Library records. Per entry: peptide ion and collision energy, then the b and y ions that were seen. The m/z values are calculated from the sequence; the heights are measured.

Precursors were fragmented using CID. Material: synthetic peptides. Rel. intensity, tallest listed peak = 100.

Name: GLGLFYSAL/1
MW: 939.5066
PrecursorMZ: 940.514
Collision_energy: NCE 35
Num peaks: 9
341.22 1 b4
453.23 10 y4
488.29 15 b5
600.30 18 y5
651.35 46 b6
713.39 2 y6
738.38 30 b7
770.41 9 y7
809.42 100 b8

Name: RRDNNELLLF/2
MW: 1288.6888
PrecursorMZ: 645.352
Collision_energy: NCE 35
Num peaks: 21
279.17 9 y2
313.21 10 b2
328.66 5 b5++
392.25 2 y3
393.19 20 b6++
428.24 6 b3
449.73 16 b7++
505.34 18 y4
506.27 51 b8++
542.28 4 b4
562.81 100 b9++
567.30 8 y9++
634.38 2 y5
656.32 2 b5
748.42 2 y6
785.36 2 b6
862.47 2 y7
898.45 2 b7
977.49 6 y8
1011.53 10 b8
1124.62 15 b9

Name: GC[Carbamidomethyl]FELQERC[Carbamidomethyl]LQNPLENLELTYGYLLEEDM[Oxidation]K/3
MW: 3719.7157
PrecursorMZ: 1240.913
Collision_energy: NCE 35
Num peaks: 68
409.18 5 y3
494.17 2 b4
510.73 2 b8++
528.75 1 y8++
538.22 14 y4
557.26 1 y9++
607.25 4 b5
647.29 3 b10++
667.26 20 y5
689.32 3 y11++
711.32 3 b11++
735.31 4 b6
745.86 2 y12++
768.34 7 b12++
780.34 25 y6
810.38 7 y13++
816.87 3 b13++
864.36 5 b7
866.92 4 y14++
873.41 5 b14++
893.43 34 y7
923.94 6 y15++
937.93 21 b15++
988.46 3 y16++
994.95 8 b16++
1020.46 10 b8
1045.01 6 y17++
1051.49 51 b17++
1056.49 30 y8
1093.53 42 y18++
1113.51 100 y9
1116.01 45 b18++
1150.55 31 y19++
1172.56 39 b19++
1180.49 11 b9
1214.58 66 y20++
1223.08 20 b20++
1271.13 3 y21++
1276.58 57 y10
1293.57 14 b10
1304.61 26 b21++
1333.12 11 b22++
1351.14 5 y22++
1377.62 67 y11
1414.65 22 b23++
1421.63 36 b11
1429.19 5 y23++
1471.20 6 b24++
1490.71 43 y12
1493.71 10 y24++
1527.74 21 b25++
1535.67 42 b12
1557.74 6 y25++
1592.26 3 b26++
1614.28 5 y26++
1619.75 39 y13
1632.73 4 b13
1656.78 10 b27++
1678.80 6 y27++
1714.29 2 b28++
1732.83 7 y14
1745.81 6 b14
1752.34 2 y28++
1787.81 2 b29++
1846.88 9 y15
1874.85 3 b15
1975.92 4 y16
1988.90 1 b16

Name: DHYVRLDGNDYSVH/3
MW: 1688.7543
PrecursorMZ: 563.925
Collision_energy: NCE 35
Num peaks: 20
253.09 18 b2
255.15 2 y2
342.18 1 y3
392.71 3 b6++
416.16 7 b3
450.22 10 b7++
478.73 1 b8++
505.24 11 y4
515.22 4 b4
535.75 6 b9++
588.28 5 y10++
593.27 19 b10++
620.27 2 y5
637.81 24 y11++
674.80 13 b11++
718.32 14 b12++
719.34 100 y12++
767.85 10 b13++
787.87 1 y13++
791.33 8 y7

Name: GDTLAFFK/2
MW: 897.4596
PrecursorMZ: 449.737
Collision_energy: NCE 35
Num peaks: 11
173.06 1 b2
274.10 2 b3
294.18 2 y2
363.71 3 y6++
387.19 2 b4
421.23 19 y7++
441.25 100 y3
512.29 9 y4
605.29 1 b6
625.37 3 y5
726.42 4 y6

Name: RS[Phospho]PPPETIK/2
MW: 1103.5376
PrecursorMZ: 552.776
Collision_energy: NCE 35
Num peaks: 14
245.65 2 y4++
260.20 4 y2
324.11 81 b2
361.24 10 y3
421.16 2 b3
423.18 2 b7++
479.72 1 b8++
518.21 1 b4
587.34 2 y5
684.39 2 y6
744.31 8 b6
781.45 100 y7
845.36 2 b7
958.44 4 b8

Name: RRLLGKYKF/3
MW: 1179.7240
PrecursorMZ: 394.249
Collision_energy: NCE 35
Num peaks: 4
166.09 21 y1
362.75 25 b6++
444.28 18 b7++
508.33 100 b8++